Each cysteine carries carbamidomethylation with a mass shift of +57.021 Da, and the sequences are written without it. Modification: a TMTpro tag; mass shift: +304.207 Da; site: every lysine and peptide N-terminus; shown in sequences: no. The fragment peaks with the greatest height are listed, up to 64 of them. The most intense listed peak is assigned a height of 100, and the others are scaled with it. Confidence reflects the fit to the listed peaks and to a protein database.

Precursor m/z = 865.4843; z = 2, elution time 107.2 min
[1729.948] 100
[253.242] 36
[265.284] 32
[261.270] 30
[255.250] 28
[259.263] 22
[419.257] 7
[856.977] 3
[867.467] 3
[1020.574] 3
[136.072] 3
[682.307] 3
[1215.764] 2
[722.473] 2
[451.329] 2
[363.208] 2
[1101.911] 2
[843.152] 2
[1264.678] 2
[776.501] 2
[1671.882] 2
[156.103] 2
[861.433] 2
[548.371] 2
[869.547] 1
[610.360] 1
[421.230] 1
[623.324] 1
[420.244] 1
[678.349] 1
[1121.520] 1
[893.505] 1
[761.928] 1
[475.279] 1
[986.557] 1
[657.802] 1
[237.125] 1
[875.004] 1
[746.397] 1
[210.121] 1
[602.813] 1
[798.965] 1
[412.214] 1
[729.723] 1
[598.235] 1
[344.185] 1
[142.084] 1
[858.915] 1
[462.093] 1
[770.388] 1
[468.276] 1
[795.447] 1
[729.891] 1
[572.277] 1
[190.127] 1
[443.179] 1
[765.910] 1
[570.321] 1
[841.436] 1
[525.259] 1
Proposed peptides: {"NPETDFLTGK": 0.60}
Peaks accounted for: b1 = 419.257, p-17(2+) = 856.977, y4 = 722.473, b5 = 861.433, y5 = 869.547, b4 = 746.397

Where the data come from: The sample was sourced from Cricetulus griseus. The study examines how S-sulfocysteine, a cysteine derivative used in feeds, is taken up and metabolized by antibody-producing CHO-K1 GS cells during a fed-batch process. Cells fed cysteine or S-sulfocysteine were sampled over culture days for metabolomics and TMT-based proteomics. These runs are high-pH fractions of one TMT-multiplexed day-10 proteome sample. Experimental condition: run type: fraction series; strain: CHO-K1 GS; material: cells; extract: tryptic peptides, high pH reversed-phase fraction; fraction: fraction 2. Digested with trypsin. Instrument used: timsTOF Pro.